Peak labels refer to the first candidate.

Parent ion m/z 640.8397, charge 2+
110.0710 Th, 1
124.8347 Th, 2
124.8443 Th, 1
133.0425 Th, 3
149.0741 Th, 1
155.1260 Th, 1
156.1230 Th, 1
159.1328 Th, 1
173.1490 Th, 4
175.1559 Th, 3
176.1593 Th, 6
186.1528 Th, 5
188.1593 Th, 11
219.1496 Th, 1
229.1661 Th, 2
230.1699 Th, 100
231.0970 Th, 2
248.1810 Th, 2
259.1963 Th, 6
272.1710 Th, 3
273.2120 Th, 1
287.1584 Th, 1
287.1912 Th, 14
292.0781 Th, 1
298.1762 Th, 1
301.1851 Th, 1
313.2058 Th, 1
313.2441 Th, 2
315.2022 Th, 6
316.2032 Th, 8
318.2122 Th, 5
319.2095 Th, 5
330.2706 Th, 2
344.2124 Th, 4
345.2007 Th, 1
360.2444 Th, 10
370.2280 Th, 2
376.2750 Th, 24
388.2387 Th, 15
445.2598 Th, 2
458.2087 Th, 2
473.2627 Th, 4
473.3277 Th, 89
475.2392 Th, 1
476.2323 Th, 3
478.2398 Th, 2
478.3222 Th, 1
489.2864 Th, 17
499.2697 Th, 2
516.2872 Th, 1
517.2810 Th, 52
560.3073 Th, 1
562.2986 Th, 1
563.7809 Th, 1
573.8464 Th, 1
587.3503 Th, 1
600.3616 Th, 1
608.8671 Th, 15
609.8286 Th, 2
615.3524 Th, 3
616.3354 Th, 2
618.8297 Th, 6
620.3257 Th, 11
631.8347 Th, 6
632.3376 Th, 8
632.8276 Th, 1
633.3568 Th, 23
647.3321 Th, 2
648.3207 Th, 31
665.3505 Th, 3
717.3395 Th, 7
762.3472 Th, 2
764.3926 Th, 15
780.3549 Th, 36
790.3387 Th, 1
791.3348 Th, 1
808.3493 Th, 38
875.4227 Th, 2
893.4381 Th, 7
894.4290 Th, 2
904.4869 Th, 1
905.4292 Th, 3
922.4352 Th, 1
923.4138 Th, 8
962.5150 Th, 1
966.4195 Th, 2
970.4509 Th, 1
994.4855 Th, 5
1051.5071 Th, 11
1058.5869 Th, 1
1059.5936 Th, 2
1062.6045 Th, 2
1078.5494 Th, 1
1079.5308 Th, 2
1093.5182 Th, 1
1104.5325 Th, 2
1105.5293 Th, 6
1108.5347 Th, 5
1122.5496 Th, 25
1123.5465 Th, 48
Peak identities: 376.28 [y1], 473.33 [y2], 633.36 [y3], 764.39 [y4], 893.44 [y5], 994.49 [y6], 287.19 [b1], 388.24 [b2], 517.28 [b3], 648.32 [b4], 808.35 [b5], 616.34 [y3-NH3], 875.42 [y5-H2O], 370.23 [b2-H2O], 499.27 [b3-H2O], 790.34 [b5-H2O], 259.20 [a1], 360.24 [a2], 489.29 [a3], 620.33 [a4], 780.35 [a5], 631.83 [parent-H2O(2+)], 231.10 [internal TE], 292.08 [internal MC[Carbamidomethyl]], 133.04 [immonium C(cam)], 230.17 [intact tag], 632.34 [parent-H2O(2+) isotope], 791.33 [b5-H2O isotope]
Likeliest peptide: [TMT6plex]-GTEMC[Carbamidomethyl]PK[TMT6plex] (prob. 99%)
Elemental formula: C48[13C]8H95N11[15N]2O16S2; Calculated mass: 1279.6670 Da; Matched intensity: 66%; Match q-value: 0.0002; Neutral mass: 1279.665 Da

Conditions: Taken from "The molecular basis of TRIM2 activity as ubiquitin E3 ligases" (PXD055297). Species in the dataset: Homo sapiens and Mus musculus. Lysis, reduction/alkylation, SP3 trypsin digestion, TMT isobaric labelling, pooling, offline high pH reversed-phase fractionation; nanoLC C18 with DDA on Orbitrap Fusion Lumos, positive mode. Experimental condition: method: TMT isobaric labelling, high pH reversed-phase fractionation, nanoLC-MS/MS DDA; fraction: fraction 10. Proteolytic enzyme: trypsin. Fragmentation | HCD.